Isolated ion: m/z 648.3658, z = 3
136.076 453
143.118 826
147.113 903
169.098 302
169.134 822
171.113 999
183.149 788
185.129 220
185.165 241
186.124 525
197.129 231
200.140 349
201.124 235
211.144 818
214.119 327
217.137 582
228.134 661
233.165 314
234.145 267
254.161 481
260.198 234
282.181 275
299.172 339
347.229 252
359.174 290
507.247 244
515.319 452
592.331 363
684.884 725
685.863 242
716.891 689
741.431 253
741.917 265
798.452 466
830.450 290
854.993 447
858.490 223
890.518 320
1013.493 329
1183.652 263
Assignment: VALNLPRPPPPEM(ox)PASLK
Assignment confidence: highly likely
PTMs: oxidation on M13
Formula: C88H147N23O24S
Theoretical neutral mass: 1942.0710 Da
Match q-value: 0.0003
Order taken from the database: V1-A2, N4-L5, P6-M13, P14-A15
Peak labels: 171.113 is b2, 147.113 is y1, 143.118 is a2, 684.884 is y13-CH4SO++, 716.891 is y13++, 798.452 is y15-CH4SO++, 515.319 is y5, 299.172 is internal-ALN, 830.450 is y15++, 347.229 is y3, 201.124 is y4-NH3++, 260.198 is y2

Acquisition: Species listed for the study: Caenorhabditis elegans and Homo sapiens. Proteins were digested with trypsin. Tandem mass spectra were obtained on Q Exactive HF by means of HCD fragmentation.